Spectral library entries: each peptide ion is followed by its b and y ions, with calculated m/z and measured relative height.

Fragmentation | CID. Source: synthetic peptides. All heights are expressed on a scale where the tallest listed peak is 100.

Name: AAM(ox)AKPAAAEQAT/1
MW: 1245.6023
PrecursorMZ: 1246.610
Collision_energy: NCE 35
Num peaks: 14
489.249 3 b5
519.241 1 y5
586.302 4 b6
657.339 6 b7
728.376 8 b8
758.368 100 y8
799.413 8 b9
886.463 16 y9
928.456 25 b10
957.500 15 y10
1056.514 37 b11
1104.535 12 y11
1127.551 69 b12
1175.573 1 y12

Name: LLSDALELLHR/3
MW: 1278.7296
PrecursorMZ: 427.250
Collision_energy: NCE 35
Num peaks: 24
175.119 1 y1
213.135 1 y3^2+
227.175 8 b2
269.677 1 y4^2+
312.178 1 y2
314.207 1 b3
334.198 1 y5^2+
390.740 1 y6^2+
425.262 1 y3
426.259 1 y7^2+
483.772 1 y8^2+
500.271 1 b5
527.288 100 y9^2+
538.346 1 y4
553.316 1 b10^2+
583.830 14 y10^2+
613.356 1 b6
667.389 1 y5
742.398 1 b7
780.473 1 y6
851.510 1 y7
855.482 1 b8
966.537 1 y8
968.566 1 b9

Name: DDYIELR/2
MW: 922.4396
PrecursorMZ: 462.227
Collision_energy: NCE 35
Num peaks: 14
175.119 5 y1
231.061 28 b2
265.668 1 y4^2+
288.203 17 y2
347.200 19 y5^2+
394.124 52 b3
404.714 2 y6^2+
417.246 100 y3
507.209 34 b4
530.330 90 y4
636.251 8 b5
693.393 78 y5
749.335 5 b6
808.420 1 y6

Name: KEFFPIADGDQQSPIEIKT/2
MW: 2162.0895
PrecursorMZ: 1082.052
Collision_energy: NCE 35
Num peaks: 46
361.245 5 y3
405.213 11 b3
490.287 6 y4
503.256 1 b9^2+
522.290 2 y9^2+
552.282 34 b4
603.371 2 y5
608.314 1 y11^2+
649.334 3 b5
688.828 1 b12^2+
700.424 25 y6
701.346 6 y13^2+
732.344 2 b13^2+
757.888 1 y14^2+
762.419 23 b6
780.870 2 b14^2+
787.456 18 y7
806.415 14 y15^2+
833.456 20 b7
837.412 5 b15^2+
879.949 8 y16^2+
901.933 14 b16^2+
915.515 4 y8
948.483 89 b8
953.483 5 y17^2+
958.475 17 b17^2+
1005.504 7 b9
1018.005 6 y18^2+
1022.523 17 b18^2+
1043.573 35 y9
1120.531 54 b10
1158.600 5 y10
1215.622 99 y11
1248.589 9 b11
1330.649 35 y12
1376.648 24 b12
1401.686 38 y13
1463.680 49 b13
1514.770 7 y14
1560.733 1 b14
1611.822 100 y15
1673.817 20 b15
1758.891 12 y16
1802.859 27 b16
1905.959 5 y17
1915.944 20 b17

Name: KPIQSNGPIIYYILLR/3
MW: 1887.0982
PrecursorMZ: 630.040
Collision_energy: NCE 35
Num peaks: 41
201.147 1 y3^2+
226.155 1 b2
257.689 1 y4^2+
288.203 52 y2
339.221 14 y5^2+
339.239 14 b3
363.201 1 b7^2+
401.287 36 y3
411.727 4 b8^2+
420.753 32 y6^2+
467.298 7 b4
468.269 23 b9^2+
477.295 28 y7^2+
514.371 59 y4
524.811 61 b10^2+
533.837 2 y8^2+
554.330 8 b5
582.363 12 y9^2+
606.343 70 b11^2+
610.874 8 y10^2+
668.373 5 b6
677.434 91 y5
687.874 50 b12^2+
711.411 5 y12^2+
725.394 9 b7
744.417 35 b13^2+
775.440 7 y13^2+
800.958 99 b14^2+
822.447 28 b8
840.498 100 y6
857.501 26 b15^2+
880.509 8 y15^2+
935.531 42 b9
953.582 25 y7
1048.615 23 b10
1066.666 3 y8
1163.719 1 y9
1211.678 2 b11
1220.740 1 y10
1374.742 1 b12
1421.815 1 y12

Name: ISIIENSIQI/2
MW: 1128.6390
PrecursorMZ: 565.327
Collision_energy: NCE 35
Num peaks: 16
201.123 1 b2
260.160 30 y2
314.207 7 b3
373.245 5 y3
427.292 35 b4
460.277 48 y4
556.334 100 b5
574.320 19 y5
670.377 47 b6
703.362 44 y6
757.409 11 b7
816.446 9 y7
870.493 39 b8
929.530 1 y8
998.552 59 b9
1016.562 1 y9

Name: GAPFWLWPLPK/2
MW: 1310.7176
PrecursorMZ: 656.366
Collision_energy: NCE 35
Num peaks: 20
226.119 1 b3
244.166 8 y2
357.250 2 y3
373.187 2 b4
377.237 1 y6^2+
454.302 24 y4
470.276 1 y7^2+
559.266 14 b5
592.337 100 y9^2+
627.855 12 y10^2+
640.382 33 y5
672.350 27 b6
753.466 14 y6
858.430 23 b7
939.545 8 y7
955.482 1 b8
1068.567 20 b9
1086.614 2 y8
1165.619 1 b10
1183.666 1 y9

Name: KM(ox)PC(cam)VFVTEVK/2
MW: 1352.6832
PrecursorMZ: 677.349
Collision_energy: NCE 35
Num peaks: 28
246.181 8 y2
276.138 12 b2
288.174 1 y5^2+
373.190 1 b3
375.224 1 y3
390.183 1 b6^2+
411.242 1 y7^2+
439.717 1 b7^2+
476.271 5 y4
490.241 1 b8^2+
491.257 1 y8^2+
533.221 1 b4
539.784 12 y9^2+
554.762 2 b9^2+
575.340 5 y5
604.296 13 b10^2+
613.301 52 y10^2+
632.289 3 b5
722.408 8 y6
779.358 3 b6
821.477 3 y7
878.426 4 b7
979.474 1 b8
981.507 4 y8
1078.560 100 y9
1108.517 14 b9
1207.585 5 b10
1225.596 11 y10

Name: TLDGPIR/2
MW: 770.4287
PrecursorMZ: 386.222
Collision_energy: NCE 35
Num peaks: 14
175.119 2 y1
215.139 41 b2
221.642 1 y4^2+
279.156 1 y5^2+
288.203 1 y2
330.166 7 b3
335.698 1 y6^2+
385.256 1 y3
387.187 1 b4
442.277 11 y4
484.240 1 b5
557.304 100 y5
597.324 1 b6
670.388 1 y6

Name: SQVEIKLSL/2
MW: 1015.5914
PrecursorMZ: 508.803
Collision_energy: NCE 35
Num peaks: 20
216.098 62 b2
219.134 12 y2
287.202 1 y5^2+
315.166 25 b3
332.218 3 y3
343.198 1 b6^2+
351.723 1 y6^2+
399.740 2 b7^2+
401.258 3 y7^2+
443.256 15 b8^2+
444.209 14 b4
460.313 22 y4
465.287 3 y8^2+
557.293 16 b5
573.397 23 y5
685.388 5 b6
702.440 62 y6
798.472 16 b7
801.508 100 y7
885.504 15 b8

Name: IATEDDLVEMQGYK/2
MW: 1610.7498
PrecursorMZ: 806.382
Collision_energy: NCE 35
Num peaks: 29
286.176 2 b3
310.176 2 y2
367.198 16 y3
415.219 3 b4
484.250 1 y8^2+
495.256 14 y4
530.246 7 b5
541.763 1 y9^2+
599.276 1 y10^2+
626.297 36 y5
645.273 10 b6
663.798 1 y11^2+
714.322 46 y12^2+
749.840 5 y13^2+
755.339 100 y6
758.357 15 b7
854.408 53 y7
857.425 26 b8
967.492 17 y8
986.468 14 b9
1082.519 35 y9
1117.508 9 b10
1197.546 27 y10
1245.567 16 b11
1302.588 4 b12
1326.588 11 y11
1427.636 16 y12
1465.651 9 b13
1498.673 2 y13

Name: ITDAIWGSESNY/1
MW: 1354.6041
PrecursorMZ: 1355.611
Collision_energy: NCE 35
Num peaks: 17
383.156 1 y3
401.203 2 b4
512.199 2 y4
514.287 4 b5
599.231 6 y5
656.252 12 y6
700.366 23 b6
757.388 14 b7
842.332 100 y7
844.420 11 b8
955.416 39 y8
973.463 41 b9
1026.453 7 y9
1060.495 27 b10
1141.480 4 y10
1174.537 50 b11
1242.527 1 y11

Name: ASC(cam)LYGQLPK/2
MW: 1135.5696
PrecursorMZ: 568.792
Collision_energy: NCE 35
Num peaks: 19
244.166 37 y2
319.107 17 b3
353.200 1 y6^2+
357.250 24 y3
409.742 1 y7^2+
432.191 27 b4
485.308 7 y4
489.758 95 y8^2+
533.273 12 y9^2+
542.330 77 y5
595.254 29 b5
652.276 4 b6
705.393 100 y6
780.334 16 b7
818.477 35 y7
893.419 52 b8
978.508 9 y8
990.471 5 b9
1065.540 1 y9